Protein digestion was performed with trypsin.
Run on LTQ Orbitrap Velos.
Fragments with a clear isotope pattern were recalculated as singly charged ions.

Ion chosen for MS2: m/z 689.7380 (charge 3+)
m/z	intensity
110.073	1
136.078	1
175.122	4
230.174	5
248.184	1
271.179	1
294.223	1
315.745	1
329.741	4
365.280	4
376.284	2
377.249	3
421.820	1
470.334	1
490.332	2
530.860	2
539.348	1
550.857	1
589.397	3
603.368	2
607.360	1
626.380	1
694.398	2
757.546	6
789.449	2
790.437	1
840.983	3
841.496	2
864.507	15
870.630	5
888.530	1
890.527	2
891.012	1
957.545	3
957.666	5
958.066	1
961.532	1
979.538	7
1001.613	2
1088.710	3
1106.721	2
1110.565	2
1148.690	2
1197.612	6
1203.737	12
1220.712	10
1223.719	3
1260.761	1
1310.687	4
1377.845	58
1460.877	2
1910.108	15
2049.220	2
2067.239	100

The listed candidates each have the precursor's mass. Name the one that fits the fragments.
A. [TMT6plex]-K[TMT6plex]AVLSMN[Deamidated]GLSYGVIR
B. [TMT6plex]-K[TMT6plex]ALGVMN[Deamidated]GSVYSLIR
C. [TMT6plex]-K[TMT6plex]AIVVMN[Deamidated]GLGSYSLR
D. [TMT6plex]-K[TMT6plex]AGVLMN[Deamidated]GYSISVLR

A, peptide [TMT6plex]-K[TMT6plex]AVLSMN[Deamidated]GLSYGVIR.

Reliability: near certain
Fragment matches:
* 175.122 = y_1
* 607.360 = y_5
* 694.398 = y_6
* 864.507 = y_8
* 979.538 = y_9
* 1110.565 = y_10
* 1197.612 = y_11
* 1310.687 = y_12
* 294.223 = b_1²⁺
* 329.741 = b_2²⁺
* 757.546 = b_3
* 870.630 = b_4
* 957.666 = b_5
* 1088.710 = b_6
* 1203.737 = b_7
* 1260.761 = b_8
* 1460.877 = b_10
* 840.983 = b_12²⁺
* 890.527 = b_13²⁺
* 271.179 = y_2-NH3
* 961.532 = y_9-H2O
* 470.334 = b_5-H2O²⁺
* 2067.239 = prec
* 136.078 = Y immonium
* 230.174 = tag ion